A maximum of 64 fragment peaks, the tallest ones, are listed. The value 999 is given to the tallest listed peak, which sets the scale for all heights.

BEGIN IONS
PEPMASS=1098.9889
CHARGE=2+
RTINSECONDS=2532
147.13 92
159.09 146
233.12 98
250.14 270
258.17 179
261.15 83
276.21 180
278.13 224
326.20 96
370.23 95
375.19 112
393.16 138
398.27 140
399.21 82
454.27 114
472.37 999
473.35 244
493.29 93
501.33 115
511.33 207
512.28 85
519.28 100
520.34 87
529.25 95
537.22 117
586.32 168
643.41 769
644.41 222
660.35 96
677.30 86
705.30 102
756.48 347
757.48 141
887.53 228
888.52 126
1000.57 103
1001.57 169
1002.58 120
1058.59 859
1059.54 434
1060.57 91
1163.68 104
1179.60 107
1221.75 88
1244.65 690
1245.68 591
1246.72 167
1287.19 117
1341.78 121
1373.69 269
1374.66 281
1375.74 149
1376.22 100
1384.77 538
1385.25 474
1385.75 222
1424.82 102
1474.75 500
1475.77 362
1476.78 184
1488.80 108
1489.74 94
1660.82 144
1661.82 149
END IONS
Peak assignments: 472.37 -> y_4 | 1058.59 -> y_10 | 643.41 -> y_6 | 1244.65 -> y_11 | 1245.68 -> y_11 isotope | 1474.75 -> y_13 | 1059.54 -> y_10 isotope | 1475.77 -> y_13 isotope | 756.48 -> y_7 | 1374.66 -> y_12 isotope | 250.14 -> a_2 | 1373.69 -> y_12 | 473.35 -> y_4 isotope | 887.53 -> y_8 | 278.13 -> b_2 | 644.41 -> y_6 isotope | 276.21 -> y_2 | 258.17 -> y_2-H2O | 1001.57 -> y_9 | 586.32 -> y_5 | 1661.82 -> y_14 isotope | 159.09 -> immonium W | 1660.82 -> y_14 | 757.48 -> y_7 isotope | 393.16 -> b_3 | 888.52 -> y_8 isotope | 1002.58 -> y_9 isotope | 537.22 -> b_5 | 501.33 -> y_9++ | 454.27 -> y_4-H2O | 375.19 -> b_3-H2O or y_3 | 705.30 -> b_6-H2O | 519.28 -> b_5-H2O | 147.13 -> y_1 | 261.15 -> b_2-NH3
Likeliest peptide: NYDGSWTEWGNMIGNPVEK - 99%
Formula: C97H137N25O32S | Monoisotopic mass: 2195.9582 Da | Error: +2.3 ppm | Intensity explained: 70% | Backbone bonds with an ion: 15 of 18 | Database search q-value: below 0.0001 | From protein: Sulfurtransferase (Nmar_0441, A9A5D8) | Protein's organism: Nitrosopumilus maritimus | Neutral mass: 2195.963 Da | Residues whose order the peaks leave open: N1-Y2, G4-S5, P16-V17

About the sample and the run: Species: Nitrosopumilus maritimus SCM1. Proteolysis was carried out with trypsin. The instrument used was Orbitrap Fusion. Expect fragment mass errors of up to 0.5 m/z.